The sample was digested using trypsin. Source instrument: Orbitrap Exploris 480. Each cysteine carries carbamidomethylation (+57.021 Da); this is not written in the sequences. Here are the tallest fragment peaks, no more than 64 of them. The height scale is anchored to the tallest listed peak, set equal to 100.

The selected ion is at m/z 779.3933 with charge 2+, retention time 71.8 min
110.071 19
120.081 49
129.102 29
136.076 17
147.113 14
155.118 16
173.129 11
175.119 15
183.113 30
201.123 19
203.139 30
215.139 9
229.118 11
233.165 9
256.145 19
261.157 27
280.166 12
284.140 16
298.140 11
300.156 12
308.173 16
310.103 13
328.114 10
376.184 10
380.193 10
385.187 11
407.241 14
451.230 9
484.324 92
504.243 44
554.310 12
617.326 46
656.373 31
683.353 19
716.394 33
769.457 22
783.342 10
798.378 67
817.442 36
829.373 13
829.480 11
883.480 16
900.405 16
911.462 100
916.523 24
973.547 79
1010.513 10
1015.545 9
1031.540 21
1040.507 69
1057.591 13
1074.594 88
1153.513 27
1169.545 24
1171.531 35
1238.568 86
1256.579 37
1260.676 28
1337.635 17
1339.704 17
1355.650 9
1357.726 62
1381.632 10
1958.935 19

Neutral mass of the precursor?
Neutral mass: 1556.772 Da; formula: (m/z − 1.00728) × 2.

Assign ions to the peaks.
- 203.139: y2 +LA
- 308.173: b3 +GHL
- 407.241: b4 +V
- 554.310: b5 +F
- 683.353: b6 +E
- 798.378: b7 +D
- 911.462: b8 +I
- 1040.507: b9 +E
- 1169.545: b10 +E
- 1256.579: b11 +S
- 1355.650: b12 +V
- 1238.568: b11-H2O
- 1337.635: b12-H2O
- 110.071: imm. H
- 120.081: imm. F

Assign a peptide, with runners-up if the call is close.
GHLVFEDIEESVLA
Match confidence: 99%